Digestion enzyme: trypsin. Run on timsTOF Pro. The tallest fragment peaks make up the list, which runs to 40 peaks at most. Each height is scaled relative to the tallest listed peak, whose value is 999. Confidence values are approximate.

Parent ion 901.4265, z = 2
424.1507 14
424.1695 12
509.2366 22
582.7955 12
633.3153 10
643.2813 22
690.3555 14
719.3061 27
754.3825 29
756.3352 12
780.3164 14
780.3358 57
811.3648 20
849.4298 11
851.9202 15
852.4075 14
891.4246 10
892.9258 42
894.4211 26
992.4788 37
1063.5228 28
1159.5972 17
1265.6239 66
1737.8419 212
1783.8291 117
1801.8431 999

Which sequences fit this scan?
FM[Oxidation]EITTAVIHSHEDR
ID confidence: 0.99
Other contenders: none in contention

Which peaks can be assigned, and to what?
{"b3+": 424.1507, "y10++": 582.7955, "y11++": 633.3153, "y5+": 643.2813, "y13++": 754.3825, "y6+": 780.3358, "b8-H2O+": 891.4246, "parent-NH3++": 892.9258, "y8+": 992.4788, "y9+": 1063.5228, "b10+": 1159.5972, "y11+": 1265.6239, "parent+": 1801.8431}

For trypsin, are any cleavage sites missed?
Count: 0.

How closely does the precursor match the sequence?
The computed m/z is 901.4305; the error is therefore -4.5 ppm.